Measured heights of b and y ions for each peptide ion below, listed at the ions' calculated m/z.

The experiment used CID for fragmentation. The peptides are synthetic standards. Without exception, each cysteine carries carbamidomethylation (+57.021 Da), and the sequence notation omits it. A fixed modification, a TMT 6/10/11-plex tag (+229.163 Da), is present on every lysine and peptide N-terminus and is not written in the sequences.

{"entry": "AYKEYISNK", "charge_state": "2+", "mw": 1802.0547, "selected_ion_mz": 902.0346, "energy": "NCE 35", "ms2": {"577.351": [999, "y3"], "751.935": [969, "y8²⁺"], "1226.719": [859, "b6"], "853.498": [819, "y5"], "950.571": [709, "b4"], "821.529": [579, "b3"], "1113.635": [569, "b5"], "376.276": [509, "y1"], "982.541": [480, "y6"], "690.435": [400, "y4"], "1427.793": [370, "b8"], "714.400": [360, "b8²⁺"], "490.319": [290, "y2"], "1313.751": [280, "b7"], "1502.862": [240, "y8"], "670.403": [220, "y7²⁺"], "1339.799": [210, "y7"], "464.271": [130, "b2"], "557.321": [130, "b5²⁺"], "475.789": [110, "b4²⁺"], "301.207": [100, "b1"], "613.863": [100, "b6²⁺"], "657.379": [100, "b7²⁺"], "491.774": [60, "y6²⁺"]}}

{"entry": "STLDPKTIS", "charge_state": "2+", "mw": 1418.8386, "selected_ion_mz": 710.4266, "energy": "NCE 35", "ms2": {"646.361": [999, "b4"], "774.492": [919, "y5"], "657.905": [240, "b8²⁺"], "601.363": [80, "b7²⁺"], "531.334": [40, "b3"], "550.839": [40, "b6²⁺"], "677.440": [40, "y4"], "889.519": [40, "y6"], "317.202": [30, "b1"], "418.250": [30, "b2"], "1002.603": [20, "y7"], "1103.651": [20, "y8"]}}

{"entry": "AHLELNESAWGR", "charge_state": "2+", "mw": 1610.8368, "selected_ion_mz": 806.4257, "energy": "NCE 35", "ms2": {"932.458": [999, "y8"], "1061.501": [969, "y9"], "576.289": [859, "y5"], "680.393": [849, "b4"], "1311.644": [779, "y11"], "1174.585": [649, "y10"], "438.266": [609, "b2"], "1036.562": [559, "b7"], "551.350": [440, "b3"], "656.326": [370, "y11²⁺"], "793.477": [330, "b5"], "301.207": [320, "b1"], "819.374": [320, "y7"], "1194.632": [250, "b9"], "907.520": [240, "b6"], "410.191": [190, "y7²⁺"], "719.370": [180, "b11²⁺"], "518.785": [170, "b7²⁺"], "705.331": [170, "y6"], "1437.732": [170, "b11"], "418.220": [120, "y3"], "489.257": [120, "y4"], "1123.594": [110, "b8"], "454.264": [90, "b6²⁺"], "562.301": [80, "b8²⁺"], "690.859": [50, "b10²⁺"], "1380.711": [40, "b10"], "232.140": [30, "y2"], "587.796": [30, "y10²⁺"], "597.819": [30, "b9²⁺"]}}

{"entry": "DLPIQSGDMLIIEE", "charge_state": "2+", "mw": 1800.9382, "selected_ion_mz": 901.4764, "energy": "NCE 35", "ms2": {"883.509": [999, "b6"], "1412.766": [881, "b11"], "1299.682": [676, "b10"], "390.187": [441, "y3"], "796.477": [411, "b5"], "862.423": [352, "y7"], "668.418": [323, "b4"], "1186.598": [323, "b9"], "1525.850": [323, "b12"], "1134.535": [264, "y10"], "458.281": [235, "b2"], "503.271": [235, "y4"], "1457.756": [235, "y13"], "1344.672": [206, "y12"], "345.197": [176, "b1"], "616.355": [176, "y5"], "1055.557": [118, "b8"], "1006.476": [88, "y9"], "747.396": [59, "y6"], "919.444": [59, "y8"], "277.103": [29, "y2"], "940.530": [29, "b7"]}}

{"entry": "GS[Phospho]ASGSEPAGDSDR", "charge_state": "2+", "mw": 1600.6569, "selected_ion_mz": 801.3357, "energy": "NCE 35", "ms2": {"717.316": [999, "y7"], "377.178": [450, "y3"], "1148.481": [380, "y12"], "885.355": [250, "b7"], "1225.494": [230, "b11"], "990.412": [200, "y10"], "1077.444": [180, "y11"], "1427.552": [120, "b13"], "846.359": [100, "y8"], "454.190": [90, "b2"], "549.226": [90, "y5"], "669.281": [90, "b5"], "756.313": [70, "b6"], "933.391": [70, "y9"], "1053.445": [70, "b9"], "287.192": [50, "b1"], "1110.467": [50, "b10"], "359.162": [40, "y7²⁺"], "525.227": [40, "b3"], "612.259": [40, "b4"], "620.263": [40, "y6"], "658.244": [40, "y13²⁺"], "492.205": [30, "y4"], "574.744": [20, "y12²⁺"], "290.146": [10, "y2"], "1312.526": [10, "b12"]}}

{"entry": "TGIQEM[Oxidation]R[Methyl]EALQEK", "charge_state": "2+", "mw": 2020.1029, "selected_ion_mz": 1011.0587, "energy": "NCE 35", "ms2": {"758.425": [999, "b5"], "817.498": [719, "y5"], "376.276": [579, "y1"], "823.424": [529, "b12²⁺"], "633.377": [490, "y3"], "946.541": [420, "y6"], "1263.693": [410, "y8"], "505.318": [370, "y2"], "501.323": [330, "b3"], "1645.842": [310, "b12"], "746.461": [290, "y4"], "905.460": [290, "b6"], "1388.740": [280, "b10"], "629.382": [240, "b4"], "1116.657": [220, "y7"], "1204.619": [180, "b8"], "538.292": [120, "b7²⁺"], "388.239": [110, "b2"], "1275.656": [110, "b9"], "331.218": [80, "b1"], "473.774": [80, "y6²⁺"], "632.350": [80, "y8²⁺"], "638.332": [80, "b9²⁺"], "1516.799": [80, "b11"], "558.832": [40, "y7²⁺"], "760.901": [40, "y10²⁺"], "1075.577": [30, "b7"], "1520.794": [30, "y10"], "696.871": [20, "y9²⁺"], "1690.900": [20, "y12"], "694.874": [10, "b10²⁺"]}}

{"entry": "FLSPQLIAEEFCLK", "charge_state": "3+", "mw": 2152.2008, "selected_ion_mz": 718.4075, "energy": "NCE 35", "ms2": {"376.276": [999, "y1"], "649.390": [526, "y3"], "489.360": [500, "y2"], "1028.634": [364, "b7"], "796.459": [324, "y4"], "490.323": [175, "b2"], "377.239": [149, "b1"], "577.355": [135, "b3"], "925.501": [135, "y5"], "915.550": [122, "b6"], "1099.671": [108, "b8"], "1054.544": [81, "y6"], "674.407": [67, "b4"], "527.776": [54, "y6²⁺"], "563.294": [54, "y7²⁺"], "619.836": [54, "y8²⁺"], "802.466": [54, "b5"], "1125.581": [54, "y7"], "1228.714": [54, "b9"], "398.733": [40, "y4²⁺"], "676.378": [40, "y9²⁺"], "788.934": [40, "y11²⁺"], "1357.756": [40, "b10"], "463.254": [27, "y5²⁺"], "832.450": [27, "y12²⁺"]}}

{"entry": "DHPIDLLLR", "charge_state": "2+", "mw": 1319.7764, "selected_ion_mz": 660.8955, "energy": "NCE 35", "ms2": {"345.197": [999, "b1"], "514.371": [400, "y4"], "807.420": [330, "b5"], "976.594": [210, "y8"], "839.535": [190, "y7"], "629.398": [180, "y5"], "460.756": [120, "b6²⁺"], "482.256": [120, "b2"], "404.214": [110, "b5²⁺"], "517.298": [50, "b7²⁺"], "1146.672": [50, "b8"], "573.840": [40, "b8²⁺"], "1033.588": [40, "b7"], "579.309": [30, "b3"], "920.504": [30, "b6"], "288.203": [20, "y2"], "488.801": [20, "y8²⁺"], "692.393": [20, "b4"], "742.482": [20, "y6"], "346.700": [10, "b4²⁺"], "401.287": [10, "y3"]}}

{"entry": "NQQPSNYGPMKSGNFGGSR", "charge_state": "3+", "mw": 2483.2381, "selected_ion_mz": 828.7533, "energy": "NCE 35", "ms2": {"942.965": [999, "y16²⁺"], "600.330": [529, "b3"], "1155.571": [410, "b18²⁺"], "712.369": [290, "y12²⁺"], "683.859": [250, "y11²⁺"], "781.359": [220, "y8"], "472.272": [200, "b2"], "793.901": [160, "y13²⁺"], "898.458": [160, "b6"], "784.415": [130, "b5"], "852.451": [130, "b11²⁺"], "344.213": [120, "b1"], "981.499": [120, "b14²⁺"], "694.327": [100, "y7"], "1061.521": [100, "b7"], "1118.543": [100, "b8"], "1071.023": [90, "y18²⁺"], "850.922": [80, "y14²⁺"], "1006.994": [80, "y17²⁺"], "895.967": [70, "b12²⁺"], "1055.033": [70, "b15²⁺"], "894.438": [60, "y15²⁺"], "1423.731": [60, "y12"], "376.194": [50, "y4"], "924.477": [50, "b13²⁺"], "1138.617": [50, "y9"], "1366.710": [50, "y11"], "523.262": [40, "y5"], "1083.544": [40, "b16²⁺"], "1112.054": [40, "b17²⁺"], "637.305": [30, "y6"], "697.383": [30, "b4"], "1269.657": [30, "y10"], "569.812": [20, "y9²⁺"], "1346.636": [20, "b10"], "1586.795": [20, "y13"], "1884.922": [10, "y16"]}}

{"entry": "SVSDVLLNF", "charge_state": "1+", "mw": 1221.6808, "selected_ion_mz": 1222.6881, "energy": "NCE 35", "ms2": {"830.482": [999, "b6"], "943.566": [939, "b7"], "618.330": [799, "b4"], "1057.609": [649, "b8"], "717.398": [589, "b5"], "416.271": [50, "b2"], "503.303": [50, "b3"]}}